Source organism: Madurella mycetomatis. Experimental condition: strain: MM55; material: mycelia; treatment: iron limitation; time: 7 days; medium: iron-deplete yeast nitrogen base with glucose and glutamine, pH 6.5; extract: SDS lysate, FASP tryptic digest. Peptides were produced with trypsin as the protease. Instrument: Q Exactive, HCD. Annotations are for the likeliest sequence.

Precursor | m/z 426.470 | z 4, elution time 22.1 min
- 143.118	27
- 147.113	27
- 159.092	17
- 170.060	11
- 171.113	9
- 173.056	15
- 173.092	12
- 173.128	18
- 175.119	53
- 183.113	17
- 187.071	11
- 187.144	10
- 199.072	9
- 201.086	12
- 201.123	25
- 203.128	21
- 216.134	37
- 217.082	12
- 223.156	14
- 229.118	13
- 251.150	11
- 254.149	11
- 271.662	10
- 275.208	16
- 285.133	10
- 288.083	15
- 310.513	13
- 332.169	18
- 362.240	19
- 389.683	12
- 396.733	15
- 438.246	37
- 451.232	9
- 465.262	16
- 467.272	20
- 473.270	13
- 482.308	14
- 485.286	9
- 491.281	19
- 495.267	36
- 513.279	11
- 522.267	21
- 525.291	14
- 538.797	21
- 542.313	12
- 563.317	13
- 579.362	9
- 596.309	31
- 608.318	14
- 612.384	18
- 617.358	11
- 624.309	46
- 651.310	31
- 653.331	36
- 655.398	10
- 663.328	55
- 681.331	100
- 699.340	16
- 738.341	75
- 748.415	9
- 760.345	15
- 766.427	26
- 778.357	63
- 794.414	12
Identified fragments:
- 147.113: y1
- 275.208: y2
- 362.240: y3
- 491.281: y4
- 663.328: y6
- 332.169: y6²⁺
- 778.357: y7
- 389.683: y7²⁺
- 624.309: y12²⁺
- 187.071: b2
- 513.279: b5
- 699.340: b7
- 473.270: y4-H2O
- 760.345: y7-H2O
- 522.267: y10-H2O²⁺
- 438.246: b4-H2O
- 495.267: b5-H2O
- 681.331: b7-H2O
- 794.414: b8-H2O
- 485.286: a5
- 143.118: int(GI-CO)
- 171.113: int(GI)
- 173.056: int(DG)
- 199.072: int(ES-H2O)
- 201.123: int(LD-CO)
- 216.134: int(SK)
- 217.082: int(ES)
- 229.118: int(LD)
- 288.083: int(DGD)
Proposed sequence: EGIRGEGILDGDESKK (confidence 99%)
Mods: none | Molecular formula: C70H119N21O28 | Explained intensity: 53% | Bond coverage: 10 of 15 | Taxon: Madurella mycetomatis | Precursor neutral mass: 1701.851 Da | Order taken from the database: E1-G2, I3-R4, E6-G7, G11-D12